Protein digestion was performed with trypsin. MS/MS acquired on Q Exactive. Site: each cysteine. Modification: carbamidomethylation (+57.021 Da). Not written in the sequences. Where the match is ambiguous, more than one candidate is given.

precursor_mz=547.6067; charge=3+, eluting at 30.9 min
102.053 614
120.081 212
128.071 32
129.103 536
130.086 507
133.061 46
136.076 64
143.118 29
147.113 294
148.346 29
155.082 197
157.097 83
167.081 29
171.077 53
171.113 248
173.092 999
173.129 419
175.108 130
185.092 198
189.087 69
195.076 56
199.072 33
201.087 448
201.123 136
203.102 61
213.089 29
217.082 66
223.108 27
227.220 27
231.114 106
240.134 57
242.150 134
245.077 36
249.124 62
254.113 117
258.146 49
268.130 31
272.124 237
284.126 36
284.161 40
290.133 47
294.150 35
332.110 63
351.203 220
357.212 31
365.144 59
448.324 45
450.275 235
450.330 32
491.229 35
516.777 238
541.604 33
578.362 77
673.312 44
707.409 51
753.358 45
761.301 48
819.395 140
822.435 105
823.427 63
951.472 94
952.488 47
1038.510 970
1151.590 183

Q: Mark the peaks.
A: imm(E) 102.053 | imm(F) 120.081 | y1-H2O+ 129.103 | y1-NH3+ 130.086 | y1+ 147.113 | internal VG 157.097 | internal TS-H2O 171.077 | a2+ 173.092 | internal SL-CO 173.129 | internal TT-CO 175.108 | internal TT-H2O 185.092 | internal TS 189.087 | internal SE-H2O 199.072 | b2+ 201.087 | internal SL 201.123 | internal TT 203.102 | internal SE 217.082 | internal EK-H2O 240.134 | internal ED 245.077 | internal EK 258.146 | internal TTS-H2O 272.124 | b3-H2O+ 284.126 | internal TTS 290.133 | internal SED 332.110 | y3+ 351.203 | internal EKV 357.212 | y4+ 450.275 | p-H2O+++ 541.604 | y5+ 578.362 | y6+ 707.409 | y7+ 822.435 | y8+ 951.472 | y9+ 1038.510 | y10+ 1151.590

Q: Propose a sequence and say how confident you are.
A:
1. AETTSLSEDEKVGFK | 99%

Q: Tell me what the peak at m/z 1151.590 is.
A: The ion y10+ gives the peak at m/z 1151.590; it corresponds to the last 10 residues (LSEDEKVGFK), charge 1+.

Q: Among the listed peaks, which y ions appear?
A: y1, y3, y4, y5, y6, y7, y8, y9 and y10.

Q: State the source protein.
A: Chaperonin GroEL (groEL, S5ZQ70, Treponema pedis), residues 428 to 442.